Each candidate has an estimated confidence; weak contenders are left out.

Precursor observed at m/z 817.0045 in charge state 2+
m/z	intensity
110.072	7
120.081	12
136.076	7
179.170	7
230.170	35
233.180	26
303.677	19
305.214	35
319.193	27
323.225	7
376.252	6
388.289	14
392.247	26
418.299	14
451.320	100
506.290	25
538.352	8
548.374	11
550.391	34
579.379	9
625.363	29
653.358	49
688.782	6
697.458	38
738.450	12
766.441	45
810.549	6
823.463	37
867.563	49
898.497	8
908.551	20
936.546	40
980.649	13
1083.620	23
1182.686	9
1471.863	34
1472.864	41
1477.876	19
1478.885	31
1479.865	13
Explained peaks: y(1)+ 451.320, y(2)+ 550.391, y(3)+ 697.458, y(4)+ 810.549, y(5)+ 867.563, y(6)+ 980.649, b(1)+ 392.247, b(2)+ 506.290, b(3)+ 653.358, b(4)+ 766.441, b(5)+ 823.463, b(6)+ 936.546, b(7)+ 1083.620, b(8)+ 1182.686, a(3)+ 625.363, a(4)+ 738.450, a(6)+ 908.551, imm. F 120.081, cleaved tag 305.214
Candidate: (tmtpro)-SNFIGLFVK(tmtpro)
ID confidence: confident, 99%
Elemental formula: C66[13C]14H127N13[15N]4O18; Calculated mass: 1631.9896 Da; Share of listed intensity explained: 63%; Observed mass: 1631.994 Da; Termini: one end was not made by the enzyme

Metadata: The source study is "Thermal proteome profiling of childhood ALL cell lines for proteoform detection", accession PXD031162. The sample material stems from Homo sapiens. Conditions of this sample: material: cells; health: childhood B cell precursor acute lymphoblastic leukemia; extract: soluble protein after heat treatment; fraction: 56. The protease used was trypsin. Data were collected with HCD fragmentation on Q Exactive HF.